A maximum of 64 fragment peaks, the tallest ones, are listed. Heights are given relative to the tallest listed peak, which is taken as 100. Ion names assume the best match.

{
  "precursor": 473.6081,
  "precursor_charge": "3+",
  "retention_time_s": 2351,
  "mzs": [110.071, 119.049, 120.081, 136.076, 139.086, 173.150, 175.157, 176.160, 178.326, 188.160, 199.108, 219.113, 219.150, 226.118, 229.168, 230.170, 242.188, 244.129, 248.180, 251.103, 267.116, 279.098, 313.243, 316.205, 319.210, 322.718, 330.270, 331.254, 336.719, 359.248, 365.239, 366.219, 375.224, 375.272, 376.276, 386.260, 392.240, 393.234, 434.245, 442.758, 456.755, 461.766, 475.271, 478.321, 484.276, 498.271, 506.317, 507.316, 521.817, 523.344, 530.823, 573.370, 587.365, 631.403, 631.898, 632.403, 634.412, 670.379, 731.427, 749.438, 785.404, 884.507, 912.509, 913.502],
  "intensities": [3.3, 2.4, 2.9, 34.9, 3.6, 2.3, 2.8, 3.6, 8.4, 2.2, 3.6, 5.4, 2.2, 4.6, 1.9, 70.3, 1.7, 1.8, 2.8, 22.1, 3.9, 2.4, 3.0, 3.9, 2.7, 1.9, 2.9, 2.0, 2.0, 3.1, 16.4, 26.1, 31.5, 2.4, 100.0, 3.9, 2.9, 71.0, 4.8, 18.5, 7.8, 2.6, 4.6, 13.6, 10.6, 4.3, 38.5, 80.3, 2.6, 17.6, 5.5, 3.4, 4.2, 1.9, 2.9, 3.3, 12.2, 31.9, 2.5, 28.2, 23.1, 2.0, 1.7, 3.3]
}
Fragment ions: 376.28 [y1 +K[TMT6plex]], 507.32 [y2 +M], 670.38 [y3 +Y], 785.40 [y4 +D], 634.41 [b3 +YIK[TMT6plex]], 749.44 [b4 +D], 375.22 [b4++], 912.51 [b5 +Y], 456.76 [b5++], 359.25 [y1-NH3], 731.43 [b4-H2O], 366.22 [b4-H2O++], 884.51 [a5], 251.10 [internal DY-CO], 279.10 [internal DY], 136.08 [Y immonium], 230.17 [cleaved tag]
Likeliest peptide: YIK[TMT6plex]DYMK[TMT6plex], 0.90
Calculated mass: 1417.8045 Da | Mass error: -1.4 ppm | Cleavages seen: 4 of 6 | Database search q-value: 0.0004 | Observed mass: 1417.802 Da | Order not fixed by the main ion series: Y1-K3

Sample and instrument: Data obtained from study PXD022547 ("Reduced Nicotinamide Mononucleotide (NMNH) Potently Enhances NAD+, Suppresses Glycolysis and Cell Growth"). The biological material was derived from Homo sapiens. The sample: material: cultured cells. Peptides were generated by digestion with trypsin. Spectra were recorded on Orbitrap Fusion Lumos using HCD fragmentation.